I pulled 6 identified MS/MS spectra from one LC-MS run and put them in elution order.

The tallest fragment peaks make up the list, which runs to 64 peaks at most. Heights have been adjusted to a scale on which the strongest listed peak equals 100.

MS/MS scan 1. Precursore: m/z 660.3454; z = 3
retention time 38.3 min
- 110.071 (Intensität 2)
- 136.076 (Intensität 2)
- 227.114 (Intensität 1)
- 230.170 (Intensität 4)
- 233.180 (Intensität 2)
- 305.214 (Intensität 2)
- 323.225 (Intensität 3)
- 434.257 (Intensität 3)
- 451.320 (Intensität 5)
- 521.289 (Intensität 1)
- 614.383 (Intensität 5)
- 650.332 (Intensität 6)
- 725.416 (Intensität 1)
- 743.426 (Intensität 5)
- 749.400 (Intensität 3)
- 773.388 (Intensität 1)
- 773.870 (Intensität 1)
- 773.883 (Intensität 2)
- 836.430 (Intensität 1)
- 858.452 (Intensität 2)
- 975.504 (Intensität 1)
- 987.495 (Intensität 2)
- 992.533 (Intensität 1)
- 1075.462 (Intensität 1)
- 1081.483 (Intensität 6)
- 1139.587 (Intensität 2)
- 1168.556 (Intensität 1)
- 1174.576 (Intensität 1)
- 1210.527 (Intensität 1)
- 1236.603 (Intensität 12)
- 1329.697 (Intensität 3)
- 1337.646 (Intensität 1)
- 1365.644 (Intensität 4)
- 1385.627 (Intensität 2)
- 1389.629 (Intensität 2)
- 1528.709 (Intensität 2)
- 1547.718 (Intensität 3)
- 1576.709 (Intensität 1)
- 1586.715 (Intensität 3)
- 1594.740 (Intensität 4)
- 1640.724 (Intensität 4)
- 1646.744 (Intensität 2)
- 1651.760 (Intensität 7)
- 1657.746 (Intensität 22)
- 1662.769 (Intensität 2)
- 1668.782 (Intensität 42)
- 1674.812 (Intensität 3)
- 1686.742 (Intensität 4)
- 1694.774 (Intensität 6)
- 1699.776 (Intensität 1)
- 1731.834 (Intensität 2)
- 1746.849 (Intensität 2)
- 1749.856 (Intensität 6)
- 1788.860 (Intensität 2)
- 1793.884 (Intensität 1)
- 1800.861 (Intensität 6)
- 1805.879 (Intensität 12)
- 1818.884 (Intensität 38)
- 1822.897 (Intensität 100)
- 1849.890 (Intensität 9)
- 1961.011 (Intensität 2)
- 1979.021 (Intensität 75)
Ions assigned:
ion	m/z
y1	451.320
y2	614.383
y3	743.426
y4	858.452
y5	987.495
y8	1329.697
y10++	773.388
b1	434.257
b2	521.289
b3	650.332
b4	749.400
b5	836.430
b6	992.533
b8	1236.603
b9	1365.644
b10	1528.709
y3-H2O	725.416
b6-NH3	975.504
a9	1337.646
prec	1979.021
imm. Y	136.076
whole tag	305.214
y10++ isotope	773.883
Top candidate: (tmtpro)-ESEVSREDEYK(tmtpro)
Certainty: highly likely, 90%

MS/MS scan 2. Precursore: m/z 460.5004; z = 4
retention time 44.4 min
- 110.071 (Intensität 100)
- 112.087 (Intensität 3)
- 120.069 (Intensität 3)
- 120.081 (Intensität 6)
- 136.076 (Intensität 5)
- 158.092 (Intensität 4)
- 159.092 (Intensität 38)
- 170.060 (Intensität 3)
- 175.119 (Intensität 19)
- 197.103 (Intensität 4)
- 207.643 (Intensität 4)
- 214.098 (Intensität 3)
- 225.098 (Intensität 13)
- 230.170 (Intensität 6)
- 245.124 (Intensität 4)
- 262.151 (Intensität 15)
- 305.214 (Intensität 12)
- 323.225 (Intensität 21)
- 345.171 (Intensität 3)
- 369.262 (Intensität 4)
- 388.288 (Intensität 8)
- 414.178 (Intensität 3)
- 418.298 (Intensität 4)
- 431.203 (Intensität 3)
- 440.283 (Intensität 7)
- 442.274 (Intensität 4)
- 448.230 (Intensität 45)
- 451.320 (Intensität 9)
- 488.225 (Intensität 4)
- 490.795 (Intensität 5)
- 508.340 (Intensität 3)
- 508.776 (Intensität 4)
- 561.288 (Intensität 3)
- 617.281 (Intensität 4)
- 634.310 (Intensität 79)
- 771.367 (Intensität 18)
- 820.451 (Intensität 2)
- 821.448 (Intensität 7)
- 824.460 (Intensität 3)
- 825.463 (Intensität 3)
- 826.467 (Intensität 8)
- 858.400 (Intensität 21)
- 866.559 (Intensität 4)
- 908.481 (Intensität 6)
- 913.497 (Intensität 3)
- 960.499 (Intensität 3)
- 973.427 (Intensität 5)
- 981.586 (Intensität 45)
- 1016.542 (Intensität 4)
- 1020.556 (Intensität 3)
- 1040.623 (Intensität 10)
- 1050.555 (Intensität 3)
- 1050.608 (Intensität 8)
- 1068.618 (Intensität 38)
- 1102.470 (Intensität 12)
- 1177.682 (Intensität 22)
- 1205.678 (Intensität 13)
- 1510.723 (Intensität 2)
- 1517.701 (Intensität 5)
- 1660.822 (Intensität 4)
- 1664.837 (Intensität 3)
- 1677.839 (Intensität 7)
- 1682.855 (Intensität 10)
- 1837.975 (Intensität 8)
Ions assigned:
ion	m/z
y1	175.119
y2	262.151
y3	448.230
y4	634.310
y5	771.367
y6	858.400
y7	973.427
y8	1102.470
b1++	369.262
b2	866.559
b3	981.586
b4	1068.618
b5	1205.678
y1-NH3	158.092
y2-NH3	245.124
y3-NH3	431.203
y4-NH3	617.281
b4-H2O	1050.608
a4	1040.623
a5	1177.682
internal SH-CO	197.103
internal SH	225.098
imm. H	110.071
imm. R-NH3	112.087
imm. W	159.092
whole tag	305.214
Top candidate: (tmtpro)-K(tmtpro)EDSHWWSR
Certainty: almost certain, 99%

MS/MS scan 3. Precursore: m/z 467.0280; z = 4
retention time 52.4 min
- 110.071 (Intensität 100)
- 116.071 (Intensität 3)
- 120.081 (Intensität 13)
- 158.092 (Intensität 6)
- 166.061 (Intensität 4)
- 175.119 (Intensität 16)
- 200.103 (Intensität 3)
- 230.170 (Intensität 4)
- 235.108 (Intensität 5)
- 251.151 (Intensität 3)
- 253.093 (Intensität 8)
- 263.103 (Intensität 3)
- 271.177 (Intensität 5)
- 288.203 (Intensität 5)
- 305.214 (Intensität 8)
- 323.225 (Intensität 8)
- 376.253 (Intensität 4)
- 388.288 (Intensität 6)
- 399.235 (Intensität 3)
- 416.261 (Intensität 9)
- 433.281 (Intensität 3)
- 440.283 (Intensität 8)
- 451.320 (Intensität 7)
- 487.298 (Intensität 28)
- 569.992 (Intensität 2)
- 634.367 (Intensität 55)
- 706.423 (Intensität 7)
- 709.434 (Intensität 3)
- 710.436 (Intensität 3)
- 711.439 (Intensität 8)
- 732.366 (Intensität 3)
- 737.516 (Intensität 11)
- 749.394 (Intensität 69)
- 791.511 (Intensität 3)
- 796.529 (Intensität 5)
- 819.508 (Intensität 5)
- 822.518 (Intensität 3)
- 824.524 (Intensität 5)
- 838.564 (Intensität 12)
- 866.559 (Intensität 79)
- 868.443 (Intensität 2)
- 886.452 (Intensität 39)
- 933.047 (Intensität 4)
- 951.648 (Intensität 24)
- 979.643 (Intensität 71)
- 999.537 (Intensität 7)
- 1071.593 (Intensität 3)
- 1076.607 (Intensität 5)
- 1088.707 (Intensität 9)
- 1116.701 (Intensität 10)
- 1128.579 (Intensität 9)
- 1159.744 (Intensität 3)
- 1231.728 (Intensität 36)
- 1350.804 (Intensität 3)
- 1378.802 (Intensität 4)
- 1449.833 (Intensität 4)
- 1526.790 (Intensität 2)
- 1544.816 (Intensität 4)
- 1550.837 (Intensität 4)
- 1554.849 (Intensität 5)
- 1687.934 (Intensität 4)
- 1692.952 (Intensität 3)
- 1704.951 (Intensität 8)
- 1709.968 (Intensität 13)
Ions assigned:
ion	m/z
y1	175.119
y2	288.203
y3	416.261
y4	487.298
y5	634.367
y6	749.394
y7	886.452
y8	999.537
y9	1128.579
b1	737.516
b2	866.559
b3	979.643
b4	1116.701
b5	1231.728
b6	1378.802
b7	1449.833
y1-NH3	158.092
y2-NH3	271.177
y3-NH3	399.235
y6-NH3	732.366
y7-H2O	868.443
a2	838.564
a3	951.648
a4	1088.707
a6	1350.804
prec++	933.047
internal AQ	200.103
internal DF-CO	235.108
internal IH	251.151
internal HD	253.093
internal DF	263.103
imm. H	110.071
imm. F	120.081
whole tag	305.214
Top candidate: (tmtpro)-K(tmtpro)EIHDFAQLR
Certainty: almost certain, 99%

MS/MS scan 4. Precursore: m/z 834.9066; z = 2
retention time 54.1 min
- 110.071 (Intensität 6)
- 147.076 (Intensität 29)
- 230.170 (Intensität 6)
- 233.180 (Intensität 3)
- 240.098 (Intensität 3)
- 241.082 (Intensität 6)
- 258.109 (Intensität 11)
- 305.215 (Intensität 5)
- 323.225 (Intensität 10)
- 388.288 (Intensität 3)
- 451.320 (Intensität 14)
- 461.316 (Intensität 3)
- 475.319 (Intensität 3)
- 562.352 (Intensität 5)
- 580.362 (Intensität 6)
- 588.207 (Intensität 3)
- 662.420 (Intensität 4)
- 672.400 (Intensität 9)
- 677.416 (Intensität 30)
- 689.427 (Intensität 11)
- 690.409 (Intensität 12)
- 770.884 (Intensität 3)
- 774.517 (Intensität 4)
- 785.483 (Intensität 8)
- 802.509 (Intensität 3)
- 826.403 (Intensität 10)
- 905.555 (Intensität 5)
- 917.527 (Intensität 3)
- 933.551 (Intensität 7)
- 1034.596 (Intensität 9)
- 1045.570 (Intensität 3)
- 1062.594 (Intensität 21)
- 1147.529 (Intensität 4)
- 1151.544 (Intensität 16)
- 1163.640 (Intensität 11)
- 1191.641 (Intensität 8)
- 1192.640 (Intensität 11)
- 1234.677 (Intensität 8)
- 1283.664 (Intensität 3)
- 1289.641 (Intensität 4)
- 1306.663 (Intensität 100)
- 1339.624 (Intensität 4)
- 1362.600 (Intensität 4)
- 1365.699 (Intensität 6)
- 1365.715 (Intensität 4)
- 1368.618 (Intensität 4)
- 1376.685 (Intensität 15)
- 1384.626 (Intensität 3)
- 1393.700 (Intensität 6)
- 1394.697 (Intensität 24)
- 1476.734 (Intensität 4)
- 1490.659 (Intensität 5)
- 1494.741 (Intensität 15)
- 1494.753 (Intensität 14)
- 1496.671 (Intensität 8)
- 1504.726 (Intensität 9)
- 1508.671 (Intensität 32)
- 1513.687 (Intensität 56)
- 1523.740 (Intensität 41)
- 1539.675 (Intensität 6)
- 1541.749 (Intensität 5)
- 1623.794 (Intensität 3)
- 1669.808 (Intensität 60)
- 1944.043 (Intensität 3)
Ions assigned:
ion	m/z
y1	147.076
b1	461.316
b3	689.427
b4	802.509
b5	933.551
b6	1062.594
b7	1191.641
b8	1306.663
b9	1393.700
y2-H2O	258.109
b3-NH3	672.400
b4-NH3	785.483
b6-NH3	1045.570
b8-NH3	1289.641
b10-H2O	1504.726
a4	774.517
a5	905.555
a6	1034.596
a7	1163.640
a9	1365.699
whole tag	305.215
b7 isotope	1192.640
Top candidate: (tmtpro)-RVEIMEEDSEQ
Certainty: almost certain, 99%

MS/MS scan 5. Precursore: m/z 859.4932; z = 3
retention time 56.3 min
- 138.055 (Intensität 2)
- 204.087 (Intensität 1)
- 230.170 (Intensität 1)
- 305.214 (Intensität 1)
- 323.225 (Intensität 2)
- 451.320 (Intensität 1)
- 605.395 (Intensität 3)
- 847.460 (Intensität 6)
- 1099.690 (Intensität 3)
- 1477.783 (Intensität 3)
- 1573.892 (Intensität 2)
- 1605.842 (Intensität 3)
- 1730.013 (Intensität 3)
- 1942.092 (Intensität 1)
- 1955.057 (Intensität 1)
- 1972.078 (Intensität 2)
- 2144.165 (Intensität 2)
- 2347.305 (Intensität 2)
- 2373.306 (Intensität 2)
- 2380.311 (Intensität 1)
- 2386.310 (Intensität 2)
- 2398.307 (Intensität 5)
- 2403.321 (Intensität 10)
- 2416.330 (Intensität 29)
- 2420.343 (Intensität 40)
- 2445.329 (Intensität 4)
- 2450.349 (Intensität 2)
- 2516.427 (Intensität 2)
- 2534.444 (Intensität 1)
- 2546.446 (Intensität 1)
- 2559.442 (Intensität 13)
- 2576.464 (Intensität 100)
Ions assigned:
ion	m/z
y1	451.320
y3	605.395
y7	1099.690
y13	1730.013
y15	1942.092
b5	847.460
b11	1477.783
b12	1605.842
b15	1972.078
b15-NH3	1955.057
prec	2576.464
whole tag	305.214
Top candidate: (tmtpro)-SSRPDTLLSSEQPLRPGK(tmtpro)
Certainty: highly likely, 90%

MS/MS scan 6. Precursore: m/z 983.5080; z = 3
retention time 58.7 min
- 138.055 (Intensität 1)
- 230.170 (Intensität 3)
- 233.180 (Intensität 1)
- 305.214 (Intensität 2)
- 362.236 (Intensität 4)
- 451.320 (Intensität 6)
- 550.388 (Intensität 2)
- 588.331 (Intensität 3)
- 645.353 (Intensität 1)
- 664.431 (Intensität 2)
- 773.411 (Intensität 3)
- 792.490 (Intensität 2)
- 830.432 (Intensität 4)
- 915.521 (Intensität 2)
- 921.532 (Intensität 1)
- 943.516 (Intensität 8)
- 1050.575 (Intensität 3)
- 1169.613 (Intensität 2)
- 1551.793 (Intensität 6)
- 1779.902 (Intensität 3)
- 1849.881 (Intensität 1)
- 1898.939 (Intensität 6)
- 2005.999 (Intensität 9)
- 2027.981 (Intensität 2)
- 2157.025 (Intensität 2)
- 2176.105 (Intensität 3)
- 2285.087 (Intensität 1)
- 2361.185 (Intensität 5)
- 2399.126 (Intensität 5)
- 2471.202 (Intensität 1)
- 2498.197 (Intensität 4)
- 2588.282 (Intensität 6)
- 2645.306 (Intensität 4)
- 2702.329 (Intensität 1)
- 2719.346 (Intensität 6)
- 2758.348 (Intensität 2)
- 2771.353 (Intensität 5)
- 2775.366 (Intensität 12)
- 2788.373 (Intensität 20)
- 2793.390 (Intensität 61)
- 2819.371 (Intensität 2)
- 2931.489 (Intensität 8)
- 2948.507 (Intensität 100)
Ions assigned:
ion	m/z
y1	451.320
y2	550.388
y3	664.431
y4	792.490
y5	921.532
y6	1050.575
y10	1551.793
y12	1779.902
y14	2005.999
y16	2176.105
y18	2361.185
b1	362.236
b3	588.331
b4	645.353
b5	773.411
b6	830.432
b7	943.516
b9	1169.613
b15	1898.939
b16	2027.981
b17	2157.025
b18	2285.087
b19	2399.126
b20	2498.197
a7	915.521
prec	2948.507
whole tag	305.214
Top candidate: (tmtpro)-GPEGQGLPEVETREDEEQNVK(tmtpro)
Certainty: almost certain, 99%

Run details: The sample analysed here came from Rattus norvegicus. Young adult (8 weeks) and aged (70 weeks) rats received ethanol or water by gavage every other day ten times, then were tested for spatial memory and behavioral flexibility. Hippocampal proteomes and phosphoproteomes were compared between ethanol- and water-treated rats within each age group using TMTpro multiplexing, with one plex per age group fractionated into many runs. Hippocampus homogenized in 8 M urea/HEPES by sonication, reduced with TCEP, alkylated with iodoacetamide, trypsin digested; TMTpro labelled, fractionated, phosphopeptides enriched for phospho runs; analysed on Q Exactive HF. Experimental condition: material: hippocampus; time: young adult (8 weeks old at start); tmt mix: ethanol gavage and water gavage rats; fraction: 7. The proteins had been digested by trypsin. Mass spectrometer: Q Exactive HF.